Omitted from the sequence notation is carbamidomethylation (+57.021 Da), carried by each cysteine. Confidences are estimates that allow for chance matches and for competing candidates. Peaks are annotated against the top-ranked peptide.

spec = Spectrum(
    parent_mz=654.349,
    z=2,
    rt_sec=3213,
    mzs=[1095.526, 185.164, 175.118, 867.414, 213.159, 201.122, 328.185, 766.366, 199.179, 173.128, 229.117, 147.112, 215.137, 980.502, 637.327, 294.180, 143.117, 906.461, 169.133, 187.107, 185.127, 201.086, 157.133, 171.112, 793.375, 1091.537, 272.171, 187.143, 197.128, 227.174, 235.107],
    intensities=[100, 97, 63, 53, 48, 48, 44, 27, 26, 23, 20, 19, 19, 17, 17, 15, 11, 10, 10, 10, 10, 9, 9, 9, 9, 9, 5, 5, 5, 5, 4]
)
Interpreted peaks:
175.12  y1
637.33  y5
766.37  y6
867.41  y7
980.50  y8
1095.53  y9
213.16  b2
328.19  b3
185.16  a2
143.12  internal-VA-CO
171.11  internal-VA
187.14  internal-LT-CO
197.13  internal-LT-H2O
201.09  internal-AE
201.12  internal-DL-CO
215.14  internal-LT
229.12  internal-DL
Likeliest peptide: LVDLTEYVAER - 99%
Modifications: none
Elemental formula: C58H94N14O20
Share of listed intensity explained: 78%
Cleavages seen: 6 of 10
Precursor neutral mass: 1306.683 Da

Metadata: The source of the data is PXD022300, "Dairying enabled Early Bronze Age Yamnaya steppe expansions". Conditions of this sample: organism: Homo sapiens; material: dental calculus (ancient). Protease: trypsin. Analysis was carried out on Q Exactive HF.